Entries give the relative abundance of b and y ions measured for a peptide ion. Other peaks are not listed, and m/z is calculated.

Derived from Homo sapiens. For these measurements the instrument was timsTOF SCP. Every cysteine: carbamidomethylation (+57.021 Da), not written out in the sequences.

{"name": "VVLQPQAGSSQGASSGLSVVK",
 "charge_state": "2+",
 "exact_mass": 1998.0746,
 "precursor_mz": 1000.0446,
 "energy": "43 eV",
 "productMz": [312.228, 432.282, 440.287, 545.366, 665.398, 689.419, 736.435, 776.451, 793.457, 880.489, 1032.568, 1095.579, 1263.654, 1334.691, 1397.702, 1559.802],
 "rel_int": [53, 55, 100, 61, 61, 61, 56, 57, 53, 73, 42, 58, 20, 45, 7, 35],
 "ann": ["b3", "y4", "b4", "y5", "b6", "y7", "b7", "y8", "b8", "b9", "y11", "b11", "y14", "y15", "b15", "y17"]}

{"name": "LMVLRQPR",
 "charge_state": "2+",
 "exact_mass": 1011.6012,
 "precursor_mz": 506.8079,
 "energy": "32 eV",
 "productMz": [245.132, 272.172, 344.200, 400.230, 556.331, 613.385, 669.415, 741.444, 768.484, 838.497, 899.524],
 "rel_int": [78, 85, 22, 94, 100, 53, 70, 37, 77, 57, 88],
 "ann": ["b2", "y2", "b3", "y3", "y4", "b5", "y5", "b6", "y6", "b7", "y7"]}

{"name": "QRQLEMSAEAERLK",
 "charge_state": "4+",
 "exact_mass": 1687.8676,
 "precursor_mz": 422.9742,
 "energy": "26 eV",
 "productMz": [285.167, 308.692, 328.180, 408.732, 413.226, 416.298, 452.248, 517.769, 526.310, 545.341, 616.378, 655.352, 745.420, 786.393, 816.457, 903.489],
 "rel_int": [53, 36, 85, 47, 57, 41, 94, 99, 53, 40, 37, 47, 100, 24, 20, 18],
 "ann": ["b2", "y5²⁺", "b5²⁺", "y7²⁺", "b3", "y3", "y8²⁺", "y9²⁺", "b4", "y4", "y5", "b5", "y6", "b6", "y7", "y8"]}

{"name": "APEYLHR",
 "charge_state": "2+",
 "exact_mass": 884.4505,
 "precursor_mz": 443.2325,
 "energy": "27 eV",
 "productMz": [298.140, 312.178, 425.262, 461.203, 574.287, 588.325, 711.346, 717.368, 814.421],
 "rel_int": [24, 7, 57, 17, 17, 82, 12, 100, 14],
 "ann": ["b3", "y2", "y3", "b4", "b5", "y4", "b6", "y5", "y6"]}

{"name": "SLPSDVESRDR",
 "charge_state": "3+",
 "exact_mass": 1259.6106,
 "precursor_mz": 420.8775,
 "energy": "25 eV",
 "productMz": [482.228, 486.243, 530.755, 533.279, 599.304, 815.378],
 "rel_int": [87, 85, 100, 18, 97, 56],
 "ann": ["y8²⁺", "b9²⁺", "y9²⁺", "y4", "b6", "b8"]}

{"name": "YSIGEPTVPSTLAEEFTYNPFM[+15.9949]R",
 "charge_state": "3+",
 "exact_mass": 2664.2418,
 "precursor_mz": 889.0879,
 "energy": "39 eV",
 "productMz": [364.187, 421.208, 472.718, 546.253, 550.251, 566.276, 680.318, 843.382, 847.420, 909.922, 944.429, 959.456, 1091.498, 1132.552, 1316.673, 1349.583],
 "rel_int": [19, 26, 73, 45, 57, 42, 100, 53, 12, 14, 30, 27, 32, 5, 67, 40],
 "ann": ["b3", "b4", "y7²⁺", "y8²⁺", "b5", "y4", "y5", "y6", "b8", "y15²⁺", "y7", "y16²⁺", "y8", "b11", "b13", "y10"]}

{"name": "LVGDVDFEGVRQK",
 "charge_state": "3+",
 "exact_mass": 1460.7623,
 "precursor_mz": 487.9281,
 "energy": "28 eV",
 "productMz": [213.160, 270.181, 275.171, 294.185, 358.706, 385.208, 431.272, 432.240, 489.754, 530.341, 539.288, 587.362, 596.801, 599.304, 625.312, 658.336, 674.846, 716.405, 746.372, 863.473, 978.500, 1077.569, 1192.596, 1249.617],
 "rel_int": [12, 17, 16, 26, 23, 27, 20, 45, 49, 18, 48, 100, 20, 23, 86, 17, 91, 50, 11, 44, 41, 21, 17, 7],
 "ann": ["b2", "b3", "y2", "y5²⁺", "y6²⁺", "b4", "y3", "y7²⁺", "y8²⁺", "y4", "y9²⁺", "y5", "y10²⁺", "b6", "y11²⁺", "b12²⁺", "y12²⁺", "y6", "b7", "y7", "y8", "y9", "y10", "y11"]}

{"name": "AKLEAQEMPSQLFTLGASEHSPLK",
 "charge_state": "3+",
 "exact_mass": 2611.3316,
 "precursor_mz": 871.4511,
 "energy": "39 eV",
 "productMz": [442.266, 444.282, 513.303, 570.306, 925.474, 1038.558, 1213.588],
 "rel_int": [62, 33, 75, 100, 87, 77, 46],
 "ann": ["b4", "y4", "b5", "y11²⁺", "y9", "y10", "b11"]}

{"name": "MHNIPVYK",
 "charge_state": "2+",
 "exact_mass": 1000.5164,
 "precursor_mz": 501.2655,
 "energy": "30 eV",
 "productMz": [269.107, 310.176, 383.150, 496.234, 506.297, 593.286, 619.381, 692.355, 733.424, 855.418, 870.483],
 "rel_int": [58, 94, 51, 47, 100, 21, 40, 35, 38, 36, 20],
 "ann": ["b2", "y2", "b3", "b4", "y4", "b5", "y5", "b6", "y6", "b7", "y7"]}

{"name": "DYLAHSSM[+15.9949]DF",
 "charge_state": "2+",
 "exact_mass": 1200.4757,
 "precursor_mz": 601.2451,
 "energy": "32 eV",
 "productMz": [279.098, 281.113, 392.182, 463.219, 600.278, 602.213, 687.310, 774.342, 810.309, 921.377, 923.393, 1036.404],
 "rel_int": [50, 87, 69, 17, 66, 50, 100, 80, 100, 46, 52, 66],
 "ann": ["b2", "y2", "b3", "b4", "b5", "y5", "b6", "b7", "y7", "b8", "y8", "b9"]}

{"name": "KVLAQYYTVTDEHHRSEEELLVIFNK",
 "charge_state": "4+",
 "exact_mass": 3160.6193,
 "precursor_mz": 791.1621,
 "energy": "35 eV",
 "productMz": [261.156, 261.158, 310.692, 341.255, 408.224, 412.292, 521.308, 540.350, 584.324, 620.377, 703.414, 733.461, 774.888, 846.545, 866.477, 921.468, 967.525, 1048.524, 1098.058],
 "rel_int": [54, 70, 85, 70, 55, 20, 36, 20, 80, 96, 46, 39, 27, 73, 33, 100, 82, 68, 63],
 "ann": ["y2", "y4²⁺", "y5²⁺", "b3", "y3", "b4", "y4", "b5", "b10²⁺", "y5", "b6", "y6", "b13²⁺", "y7", "b7", "b15²⁺", "b8", "y17²⁺", "y18²⁺"]}

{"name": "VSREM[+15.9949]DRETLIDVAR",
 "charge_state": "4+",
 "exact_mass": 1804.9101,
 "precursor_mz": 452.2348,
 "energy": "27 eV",
 "productMz": [246.156, 343.209, 345.224, 445.711, 460.251, 472.251, 510.232, 560.756, 573.336, 617.298, 619.287, 673.840],
 "rel_int": [46, 37, 86, 61, 41, 35, 41, 100, 8, 71, 5, 38],
 "ann": ["y2", "b3", "y3", "b7²⁺", "y4", "b4", "b8²⁺", "b9²⁺", "y5", "b10²⁺", "b5", "b11²⁺"]}

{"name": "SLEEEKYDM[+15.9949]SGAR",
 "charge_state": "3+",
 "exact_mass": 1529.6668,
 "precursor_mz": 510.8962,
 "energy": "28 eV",
 "productMz": [303.178, 330.166, 390.210, 440.208, 459.209, 472.219, 536.740, 537.245, 571.240, 588.251, 601.261, 643.266, 652.272, 665.783, 716.346, 722.325, 815.335, 879.409, 943.430, 994.436, 1072.473],
 "rel_int": [33, 34, 58, 9, 24, 100, 77, 40, 40, 69, 90, 22, 46, 86, 20, 39, 79, 16, 34, 33, 17],
 "ann": ["y3", "b3", "y4", "b7²⁺", "b4", "y8²⁺", "y9²⁺", "y5", "b9²⁺", "b5", "y10²⁺", "b11²⁺", "y6", "y11²⁺", "b6", "y12²⁺", "y7", "b7", "y8", "b8", "y9"]}

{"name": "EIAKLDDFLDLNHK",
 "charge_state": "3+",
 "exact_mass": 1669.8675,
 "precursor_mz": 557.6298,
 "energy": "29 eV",
 "productMz": [442.266, 511.299, 615.312, 626.326, 670.377, 739.410, 785.404],
 "rel_int": [83, 78, 100, 53, 64, 37, 70],
 "ann": ["b4", "y4", "y10²⁺", "y5", "b6", "y6", "b7"]}